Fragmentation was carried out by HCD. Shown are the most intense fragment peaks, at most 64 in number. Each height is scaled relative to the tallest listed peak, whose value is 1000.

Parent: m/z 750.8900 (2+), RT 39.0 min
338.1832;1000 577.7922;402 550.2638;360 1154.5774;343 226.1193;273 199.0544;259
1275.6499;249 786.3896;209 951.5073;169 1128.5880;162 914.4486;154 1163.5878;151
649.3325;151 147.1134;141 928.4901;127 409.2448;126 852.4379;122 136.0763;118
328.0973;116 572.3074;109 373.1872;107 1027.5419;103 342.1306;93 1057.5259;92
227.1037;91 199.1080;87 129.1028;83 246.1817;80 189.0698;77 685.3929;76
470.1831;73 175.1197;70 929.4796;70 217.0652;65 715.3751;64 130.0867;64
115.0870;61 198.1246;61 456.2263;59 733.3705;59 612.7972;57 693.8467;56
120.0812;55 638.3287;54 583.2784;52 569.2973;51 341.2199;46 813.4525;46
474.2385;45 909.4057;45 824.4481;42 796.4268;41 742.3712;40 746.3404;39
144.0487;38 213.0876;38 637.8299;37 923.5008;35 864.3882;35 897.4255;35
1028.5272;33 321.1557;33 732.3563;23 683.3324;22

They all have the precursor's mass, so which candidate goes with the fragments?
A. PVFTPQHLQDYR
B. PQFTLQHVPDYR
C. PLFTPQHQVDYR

Select B (PQFTLQHVPDYR).

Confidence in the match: 0.99
Interpreted peaks: 338.1832 [y2] | 550.2638 [y4] | 226.1193 [b2] | 1275.6499 [y10] | 786.3896 [y6] | 951.5073 [b8] | 1128.5880 [y9] | 914.4486 [y7] | 1163.5878 [b10] | 649.3325 [y5] | 852.4379 [b7] | 136.0763 [imm(Y)] | 373.1872 [b3] | 1027.5419 [y8] | 175.1197 [y1] | 715.3751 [b6] | 198.1246 [a2] | 456.2263 [b4-H2O] | 693.8467 [y11-NH3++] | 120.0812 [imm(F)] | 638.3287 [y10++] | 474.2385 [b4] | 824.4481 [a7] | 742.3712 [parent-NH3++] | 213.0876 [internal-PD] | 897.4255 [y7-NH3] | 321.1557 [y2-NH3]